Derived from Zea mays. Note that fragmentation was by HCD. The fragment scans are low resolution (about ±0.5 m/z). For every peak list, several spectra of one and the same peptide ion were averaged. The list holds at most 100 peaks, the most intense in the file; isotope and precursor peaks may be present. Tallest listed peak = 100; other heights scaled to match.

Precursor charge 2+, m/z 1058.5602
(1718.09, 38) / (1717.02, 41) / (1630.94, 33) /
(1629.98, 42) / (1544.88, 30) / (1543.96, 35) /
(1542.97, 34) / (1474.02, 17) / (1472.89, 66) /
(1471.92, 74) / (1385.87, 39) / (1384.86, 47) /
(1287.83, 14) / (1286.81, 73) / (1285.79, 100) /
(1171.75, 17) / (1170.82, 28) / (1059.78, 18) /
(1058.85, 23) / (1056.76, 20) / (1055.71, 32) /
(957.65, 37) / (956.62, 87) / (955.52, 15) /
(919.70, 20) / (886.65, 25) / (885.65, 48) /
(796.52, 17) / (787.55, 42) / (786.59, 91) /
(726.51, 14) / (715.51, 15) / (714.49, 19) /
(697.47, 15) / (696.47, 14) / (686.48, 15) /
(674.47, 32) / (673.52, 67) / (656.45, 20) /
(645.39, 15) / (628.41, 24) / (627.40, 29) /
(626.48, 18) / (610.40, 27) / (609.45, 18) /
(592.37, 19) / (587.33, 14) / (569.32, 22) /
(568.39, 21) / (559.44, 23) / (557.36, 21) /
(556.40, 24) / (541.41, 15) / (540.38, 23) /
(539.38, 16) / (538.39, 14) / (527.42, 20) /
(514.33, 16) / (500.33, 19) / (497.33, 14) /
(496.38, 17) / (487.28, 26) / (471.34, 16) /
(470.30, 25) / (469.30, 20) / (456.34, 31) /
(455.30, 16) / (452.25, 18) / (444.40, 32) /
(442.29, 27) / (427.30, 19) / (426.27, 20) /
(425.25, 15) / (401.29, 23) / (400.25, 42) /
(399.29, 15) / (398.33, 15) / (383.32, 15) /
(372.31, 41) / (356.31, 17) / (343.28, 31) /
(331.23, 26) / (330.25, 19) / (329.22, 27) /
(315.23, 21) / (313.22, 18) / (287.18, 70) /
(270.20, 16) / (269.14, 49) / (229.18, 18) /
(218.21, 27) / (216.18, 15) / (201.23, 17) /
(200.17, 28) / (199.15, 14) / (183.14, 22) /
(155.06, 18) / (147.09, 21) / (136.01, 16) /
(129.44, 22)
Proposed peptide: ATNLSSASVDDVAVINDLLAK
Probability correct: 99%
Other candidates: n/a
Modified residues: none | Elemental formula: C90H154N24O34 | Backbone bonds with an ion: 18 of 20
Ions assigned: 1285.79 (y12) | 786.59 (y7) | 956.62 (y9) | 1471.92 (y14) | 1286.81 (y12 isotope) | 287.18 (b3) | 673.52 (y6) | 1472.89 (y14 isotope) | 269.14 (b3-H2O) | 885.65 (y8) | 1384.86 (y13) | 400.25 (b4) | 1629.98 (y16) | 787.55 (y7 isotope) | 1717.02 (y17) | 372.31 (a4) | 1385.87 (y13 isotope) | 1718.09 (y17 isotope) | 957.65 (y9 isotope) | 1543.96 (y15 isotope) | 1542.97 (y15) | 1630.94 (y16 isotope) | 674.47 (y6 isotope) | 444.40 (y4) | 1055.71 (y10) | 627.40 (b7-H2O) | 1170.82 (y11) | 200.17 (y2-H2O) | 218.21 (y2) | 487.28 (b5) | 331.23 (y3) | 470.30 (b5-NH3) | 886.65 (y8 isotope) | 556.40 (b6-H2O) | 559.44 (y5) | 147.09 (y1) | 656.45 (y6-NH3) | 1056.76 (y10 isotope) | 469.30 (b5-H2O) | 714.49 (b8-H2O) | 1171.75 (y11 isotope) | 645.39 (b7) | 383.32 (b4-NH3)